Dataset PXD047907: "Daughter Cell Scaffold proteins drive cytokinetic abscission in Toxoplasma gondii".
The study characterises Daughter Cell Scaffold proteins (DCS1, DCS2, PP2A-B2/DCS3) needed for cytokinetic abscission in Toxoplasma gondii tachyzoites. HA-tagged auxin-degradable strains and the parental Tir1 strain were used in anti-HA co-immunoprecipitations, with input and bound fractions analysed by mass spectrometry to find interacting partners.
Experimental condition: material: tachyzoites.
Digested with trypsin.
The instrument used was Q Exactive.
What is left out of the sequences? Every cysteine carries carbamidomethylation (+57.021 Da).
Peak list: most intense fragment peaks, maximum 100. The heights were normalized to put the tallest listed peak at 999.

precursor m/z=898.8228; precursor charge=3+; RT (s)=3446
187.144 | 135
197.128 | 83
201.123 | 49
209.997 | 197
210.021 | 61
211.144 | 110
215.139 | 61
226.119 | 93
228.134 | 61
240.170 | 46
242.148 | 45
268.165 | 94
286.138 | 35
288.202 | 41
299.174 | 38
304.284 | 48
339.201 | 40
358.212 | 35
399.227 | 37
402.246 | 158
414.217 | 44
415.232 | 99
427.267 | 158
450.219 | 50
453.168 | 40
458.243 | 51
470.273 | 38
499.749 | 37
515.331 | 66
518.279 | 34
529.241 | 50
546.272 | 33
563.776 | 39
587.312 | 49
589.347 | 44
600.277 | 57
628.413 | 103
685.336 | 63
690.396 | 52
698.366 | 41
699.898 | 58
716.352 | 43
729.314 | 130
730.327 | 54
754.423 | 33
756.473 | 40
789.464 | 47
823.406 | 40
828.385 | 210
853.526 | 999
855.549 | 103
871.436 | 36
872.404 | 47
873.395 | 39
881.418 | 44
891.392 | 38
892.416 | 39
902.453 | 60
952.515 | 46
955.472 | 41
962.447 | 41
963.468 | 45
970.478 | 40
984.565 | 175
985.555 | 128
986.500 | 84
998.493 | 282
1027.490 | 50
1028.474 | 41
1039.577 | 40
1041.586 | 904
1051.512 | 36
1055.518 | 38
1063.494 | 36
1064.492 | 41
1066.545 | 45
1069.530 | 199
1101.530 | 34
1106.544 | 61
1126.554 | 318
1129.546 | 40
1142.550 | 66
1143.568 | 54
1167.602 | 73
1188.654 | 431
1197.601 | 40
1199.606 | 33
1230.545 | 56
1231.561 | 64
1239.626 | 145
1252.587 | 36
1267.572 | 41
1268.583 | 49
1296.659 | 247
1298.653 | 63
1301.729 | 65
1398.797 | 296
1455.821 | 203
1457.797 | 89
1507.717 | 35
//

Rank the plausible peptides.
YLHDAEVAVAGLGPLFGMPQLINLR
P(correct): 99%
Alternatives: none in contention

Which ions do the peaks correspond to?
int. PL 211.14
int. PQ 226.12
int. IN 228.13
int. QL 242.15
int. LGP 268.17
y2 288.20
int. PQL 339.20
int. PLF 358.21
int. EVAV 399.23
y3 402.25
b3 414.22
int. GPLF 415.23
y7 2+ 427.27
b8 2+ 450.22
b9 2+ 499.75
y4 515.33
b4 529.24
int. PLFGM 546.27
b11 2+ 563.78
b5 600.28
y5 628.41
y12 2+ 699.90
b6 729.31
y6 756.47
b7 828.39
y7 853.53
b8-H2O 881.42
y8 984.57
b9 998.49
y20-NH3 2+ 1039.58
y9 1041.59
b10-H2O 1051.51
b10 1069.53
b11 1126.55
y10 1188.65
b12 1239.63
b13 1296.66
y11 1301.73
y12 1398.80
y13 1455.82

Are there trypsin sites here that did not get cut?
Missed cleavages: none.

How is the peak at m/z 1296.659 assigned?
That peak, m/z 1296.659, is b13: the first 13 residues (YLHDAEVAVAGLG), charge 1+.